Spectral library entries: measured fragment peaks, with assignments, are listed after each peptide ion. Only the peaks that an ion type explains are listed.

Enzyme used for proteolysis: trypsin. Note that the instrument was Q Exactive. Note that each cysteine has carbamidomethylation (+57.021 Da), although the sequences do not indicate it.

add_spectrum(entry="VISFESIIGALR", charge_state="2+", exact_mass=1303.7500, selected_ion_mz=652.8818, data=[(102.055, 0.03, "imm. E"), (120.081, 0.21, "imm. F"), (173.128, 0.03, "int(IS-28)"), (175.118, 0.16, "y1"), (185.165, 0.61, "a2"), (201.122, 0.07, "int(IS)"), (207.113, 0.20, "int(SF-28)"), (213.159, 0.19, "b2"), (217.081, 0.02, "int(ES)"), (235.106, 0.11, "int(SF)"), (249.124, 0.02, "int(FE-28)"), (271.175, 0.03, "y2-17"), (277.118, 0.04, "int(FE)"), (282.181, 0.03, "b3-18"), (288.203, 0.02, "y2"), (300.190, 0.05, "b3"), (346.139, 0.02, "int(SFE-18)"), (364.149, 0.06, "int(SFE)"), (399.234, 0.03, "y4-17"), (416.261, 0.12, "y4"), (451.181, 0.02, "int(SFES)"), (529.344, 0.15, "y5"), (642.432, 0.07, "y6"), (729.459, 0.36, "y7"), (840.485, 0.02, "y8-18"), (858.504, 0.28, "y8"), (1005.569, 0.15, "y9"), (1092.602, 1.00, "y10")])
Match probability: 99%

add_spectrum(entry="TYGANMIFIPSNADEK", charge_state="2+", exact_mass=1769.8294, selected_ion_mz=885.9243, data=[(136.076, 0.03, "imm. Y"), (237.124, 0.14, "a2"), (243.109, 0.04, "int(GAN)"), (246.091, 0.02, "int(NM)"), (258.145, 0.02, "y2-18"), (265.119, 0.04, "b2"), (276.156, 0.02, "y2"), (322.140, 0.10, "b3"), (359.175, 0.02, "int(NMI)"), (370.172, 0.04, "int(PSNA)"), (374.150, 0.03, "int(GANM)"), (391.183, 0.03, "y3"), (485.200, 0.14, "int(PSNAD)"), (490.194, 0.10, "b5-17"), (576.263, 0.04, "y5"), (614.242, 0.05, "int(PSNADE)"), (620.251, 0.05, "b6-18"), (621.235, 0.04, "b6-17"), (638.262, 0.04, "b6"), (663.294, 0.04, "y6"), (742.339, 0.05, "y7-18"), (743.328, 0.05, "y7-17"), (760.348, 1.00, "y7"), (873.433, 0.15, "y8"), (1020.501, 0.32, "y9"), (1133.583, 0.14, "y10"), (1378.673, 0.03, "y12")])
Match probability: 99%

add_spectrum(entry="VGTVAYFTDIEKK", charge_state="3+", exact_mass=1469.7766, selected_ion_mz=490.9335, data=[(120.081, 0.86, "imm. F"), (129.102, 0.67, "a2"), (130.086, 0.15, "y1-17"), (136.076, 0.74, "imm. Y"), (147.113, 0.34, "y1"), (157.097, 0.22, "b2"), (173.129, 0.34, "int(TV-28)"), (201.124, 0.27, "int(TV)"), (207.113, 0.24, "int(AY-28)"), (235.108, 0.15, "int(AY)"), (240.135, 0.78, "b3-18"), (243.135, 0.10, "int(IE)"), (258.145, 0.32, "b3"), (275.208, 0.36, "y2"), (329.182, 0.15, "int(GTVA)"), (364.151, 0.09, "int(FTD)"), (386.241, 0.16, "y3-18"), (404.250, 0.23, "y3"), (410.240, 0.11, "b5-18"), (459.208, 0.14, "int(TDIE)"), (517.335, 0.36, "y4"), (527.215, 0.09, "int(YFTD)"), (573.303, 0.12, "b6-18"), (632.364, 0.39, "y5"), (733.410, 0.79, "y6"), (862.467, 0.11, "y7-18"), (880.479, 1.00, "y7"), (1025.531, 0.12, "y8-18"), (1043.545, 0.92, "y8"), (1114.580, 0.78, "y9")])
Match probability: 99%